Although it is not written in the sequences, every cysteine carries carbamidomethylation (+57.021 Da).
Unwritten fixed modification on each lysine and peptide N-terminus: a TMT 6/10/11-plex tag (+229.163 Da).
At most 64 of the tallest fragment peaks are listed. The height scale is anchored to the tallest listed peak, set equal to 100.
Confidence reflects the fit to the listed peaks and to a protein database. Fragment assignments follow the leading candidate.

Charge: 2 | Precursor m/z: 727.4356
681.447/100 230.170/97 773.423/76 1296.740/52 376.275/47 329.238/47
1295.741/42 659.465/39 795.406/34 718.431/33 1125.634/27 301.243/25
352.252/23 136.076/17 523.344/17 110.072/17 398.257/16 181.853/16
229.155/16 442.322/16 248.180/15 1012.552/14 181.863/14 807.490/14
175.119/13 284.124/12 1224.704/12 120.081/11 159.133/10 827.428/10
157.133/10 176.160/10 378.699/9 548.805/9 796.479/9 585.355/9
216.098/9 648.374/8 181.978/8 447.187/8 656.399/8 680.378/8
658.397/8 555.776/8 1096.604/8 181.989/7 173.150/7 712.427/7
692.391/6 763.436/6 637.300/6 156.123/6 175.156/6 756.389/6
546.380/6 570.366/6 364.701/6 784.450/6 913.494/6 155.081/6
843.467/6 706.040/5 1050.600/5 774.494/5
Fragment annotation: y1 at 376.275, y3 at 546.380, y4 at 659.465, y5 at 796.479, y7 at 1012.552, y8 at 1125.634, b1 at 329.238, b2 at 442.322, b4 at 658.397, b5 at 795.406, a1 at 301.243, prec-H2O^2 at 718.431, tag ion at 230.170
Candidate: VISEDIGLK, carrying a sodium ion in place of a proton (+21.982 Da) at an undetermined site
Conf.: highly likely
Alternative assignments: none
From protein: Chaperonin GroEL (groL, A0A6P1ZMB9)
Position in protein: 299-307

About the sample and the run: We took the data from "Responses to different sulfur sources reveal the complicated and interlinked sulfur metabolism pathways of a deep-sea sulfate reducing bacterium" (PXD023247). The sample comes from Oceanidesulfovibrio marinus. Sample conditions: run type: fraction series; strain: CS1; material: cells. Digested with trypsin. The instrument was Q Exactive Plus, and the fragmentation method was HCD.